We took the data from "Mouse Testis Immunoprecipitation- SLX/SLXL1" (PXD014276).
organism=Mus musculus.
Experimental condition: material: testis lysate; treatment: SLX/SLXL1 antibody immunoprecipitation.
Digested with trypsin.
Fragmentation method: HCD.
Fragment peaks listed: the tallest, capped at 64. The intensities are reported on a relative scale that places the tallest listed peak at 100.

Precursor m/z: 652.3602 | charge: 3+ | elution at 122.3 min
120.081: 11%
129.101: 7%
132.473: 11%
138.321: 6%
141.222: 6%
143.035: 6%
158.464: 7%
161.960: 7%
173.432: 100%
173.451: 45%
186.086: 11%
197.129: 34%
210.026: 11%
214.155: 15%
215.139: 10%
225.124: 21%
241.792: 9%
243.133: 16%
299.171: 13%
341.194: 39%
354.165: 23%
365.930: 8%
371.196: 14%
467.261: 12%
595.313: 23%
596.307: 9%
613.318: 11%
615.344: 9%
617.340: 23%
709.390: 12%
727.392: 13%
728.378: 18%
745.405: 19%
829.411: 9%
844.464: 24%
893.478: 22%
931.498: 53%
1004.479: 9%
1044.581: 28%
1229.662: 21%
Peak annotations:
931.50	y(8)
341.19	y(3)
1044.58	y(9)
844.46	y(7)
354.17	b(3)-NH3
617.34	y(5)
595.31	b(5)-H2O
893.48	b(8)-H2O
1229.66	y(11)
225.12	b(2)-NH3
745.41	y(6)
728.38	y(6)-NH3
243.13	internal-LE
214.16	a(2)
371.20	b(3)
727.39	y(13)-H2O++
299.17	internal-IGQ
613.32	b(5)
186.09	internal-GQ
215.14	internal-LE-CO
615.34	y(11)++
129.10	y(1)-H2O
Proposed peptides:
1. QLELEIGQLSVQYLHGK 99%
Mods: none | Chemical formula: C88H143N23O27 | Calculated mass: 1954.0524 Da | Mass error: +3.3 ppm | Intensity explained: 58% | Backbone bonds with an ion: 9 of 16 | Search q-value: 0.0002 | Taxon: Mus musculus | Observed mass: 1954.059 Da | Residues the ladder does not order: Q1-E3, L4-E5, G7-Q8, Y13-L14, H15-K17